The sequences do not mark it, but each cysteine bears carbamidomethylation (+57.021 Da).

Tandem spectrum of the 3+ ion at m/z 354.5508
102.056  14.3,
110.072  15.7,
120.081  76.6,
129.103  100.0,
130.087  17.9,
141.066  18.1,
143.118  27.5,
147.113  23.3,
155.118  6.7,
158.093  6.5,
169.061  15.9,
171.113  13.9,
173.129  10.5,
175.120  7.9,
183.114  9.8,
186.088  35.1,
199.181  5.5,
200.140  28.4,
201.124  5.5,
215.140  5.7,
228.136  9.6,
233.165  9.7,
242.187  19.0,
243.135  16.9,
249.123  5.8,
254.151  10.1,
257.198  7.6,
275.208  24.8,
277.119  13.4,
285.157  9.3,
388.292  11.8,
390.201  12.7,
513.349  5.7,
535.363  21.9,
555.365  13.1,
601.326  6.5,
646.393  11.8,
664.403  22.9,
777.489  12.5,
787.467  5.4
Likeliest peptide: VANLEFLKK (99%)
Elemental formula: C50H84N12O13
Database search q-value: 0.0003
Organism: Neurospora crassa
Observed mass: 1060.631 Da
Fragment assignments:
m/z 102.056: Imm-E
m/z 120.081: Imm-F
m/z 129.103: y1-18
m/z 130.087: y1-17
m/z 143.118: a2
m/z 147.113: y1
m/z 171.113: b2
m/z 257.198: y2-18
m/z 275.208: y2
m/z 285.157: b3
m/z 388.292: y3
m/z 390.201: LEF internal
m/z 535.363: y4
m/z 646.393: y5-18
m/z 664.403: y5
m/z 777.489: y6

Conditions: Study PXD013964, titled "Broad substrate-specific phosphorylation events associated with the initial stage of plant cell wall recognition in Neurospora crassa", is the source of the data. Source organism: Neurospora crassa. The sample: strain: FGSC 2489; genotype: wild type; medium: Vogel's salts, pre-grown on 2% sucrose; treatment: D-xylose; dose: 2 mM; time: 2 minute. The protease here was trypsin. The data come from Q Exactive.